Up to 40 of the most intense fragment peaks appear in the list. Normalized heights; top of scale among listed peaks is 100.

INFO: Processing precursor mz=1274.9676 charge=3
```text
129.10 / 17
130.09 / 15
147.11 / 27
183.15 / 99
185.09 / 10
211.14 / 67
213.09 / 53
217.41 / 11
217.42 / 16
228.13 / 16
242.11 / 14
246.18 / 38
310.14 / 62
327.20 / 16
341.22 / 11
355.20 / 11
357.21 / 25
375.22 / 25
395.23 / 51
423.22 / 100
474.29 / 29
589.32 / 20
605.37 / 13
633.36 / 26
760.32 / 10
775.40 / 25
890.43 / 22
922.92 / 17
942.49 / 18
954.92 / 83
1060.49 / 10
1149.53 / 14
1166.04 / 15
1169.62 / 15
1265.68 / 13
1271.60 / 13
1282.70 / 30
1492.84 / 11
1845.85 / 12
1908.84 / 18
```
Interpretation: IAQK[GG]C[Carbamidomethyl]NINLLPLPDPIPSGLM[Oxidation]EEC[Carbamidomethyl]VDWDVEVK (confidence 90%)
Elemental formula: C167H268N42O54S3; Matched intensity: 91%; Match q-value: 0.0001; Protein: Probable ATP-dependent RNA helicase DDX20 (DDX20, Q9UHI6); Residues: 425-456; Order not shown by the fragments: I1-I7, N8-L9, P11-L12, P13-I16, P17-E23, C24-V25
Peak labels:
```text
129.10 / 17 y1-H2O
130.09 / 15 y1-NH3
147.11 / 27 y1
183.15 / 99 LP-CO internal
185.09 / 10 PS internal
211.14 / 67 LP internal
213.09 / 53 PD internal
217.41 / 11 unassigned
217.42 / 16 unassigned
228.13 / 16 NI internal
242.11 / 14 PSG internal
246.18 / 38 y2
310.14 / 62 PDP internal
327.20 / 16 unassigned
341.22 / 11 INL internal
355.20 / 11 IPSG internal
357.21 / 25 y3-H2O
375.22 / 25 y3
395.23 / 51 PIPS internal
423.22 / 100 PLPD internal
474.29 / 29 y4
589.32 / 20 y5
605.37 / 13 unassigned
633.36 / 26 PLPDPI internal
760.32 / 10 unassigned
775.40 / 25 y6
890.43 / 22 y7
922.92 / 17 y16-CH4SO++
942.49 / 18 b7
954.92 / 83 y16++
1060.49 / 10 unassigned
1149.53 / 14 y9
1166.04 / 15 y20++
1169.62 / 15 b9
1265.68 / 13 b10-NH3
1271.60 / 13 unassigned
1282.70 / 30 b10
1492.84 / 11 b12
1845.85 / 12 unassigned
1908.84 / 18 y16
```

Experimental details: Source species: Homo sapiens. Experimental condition: strain: U2OS; material: cells; treatment: MG132 (proteasome inhibitor); dose: 10 µM; time: 4 h; medium: DMEM with 10% fetal bovine serum; extract: diGly (K-ε-GG) antibody enrichment; fraction: pool P2. Digestion was done with trypsin. Precursors were fragmented using HCD; instrument: Q Exactive.